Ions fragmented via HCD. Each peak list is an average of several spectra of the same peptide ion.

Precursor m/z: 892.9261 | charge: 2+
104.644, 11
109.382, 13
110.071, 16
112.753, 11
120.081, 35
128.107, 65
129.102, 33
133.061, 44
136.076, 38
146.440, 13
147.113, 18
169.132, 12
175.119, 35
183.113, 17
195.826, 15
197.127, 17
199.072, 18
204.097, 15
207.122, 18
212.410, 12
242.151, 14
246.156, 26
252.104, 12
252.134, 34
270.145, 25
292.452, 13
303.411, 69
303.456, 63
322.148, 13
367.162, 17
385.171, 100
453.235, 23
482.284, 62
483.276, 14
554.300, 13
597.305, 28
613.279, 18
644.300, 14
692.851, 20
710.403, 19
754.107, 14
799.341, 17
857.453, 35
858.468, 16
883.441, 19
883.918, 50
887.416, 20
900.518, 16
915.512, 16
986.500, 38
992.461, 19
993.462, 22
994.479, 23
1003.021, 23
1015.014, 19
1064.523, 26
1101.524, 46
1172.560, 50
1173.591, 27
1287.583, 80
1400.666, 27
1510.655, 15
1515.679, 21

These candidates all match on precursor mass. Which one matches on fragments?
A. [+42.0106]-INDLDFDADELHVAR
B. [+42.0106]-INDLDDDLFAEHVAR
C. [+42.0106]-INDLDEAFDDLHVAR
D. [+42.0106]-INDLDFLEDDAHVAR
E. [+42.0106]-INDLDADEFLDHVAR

Option E.

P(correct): 0.99
What each peak is: Imm-H at 110.071; Imm-F at 120.081; a(1) at 128.107; y(1) at 175.119; a(2) at 242.151; y(2) at 246.156; b(2)-18 at 252.134; b(2) at 270.145; b(3)-18 at 367.162; b(3) at 385.171; y(4) at 482.284; y(5) at 597.305; b(5) at 613.279; y(11)^2 at 644.300; y(6) at 710.403; b(7) at 799.341; y(7) at 857.453; y(7) isotope at 858.468; prec-18^2 at 883.918; y(8) at 986.500; y(9) at 1101.524; y(10) at 1172.560; y(11) at 1287.583; y(12) at 1400.666; y(13) at 1515.679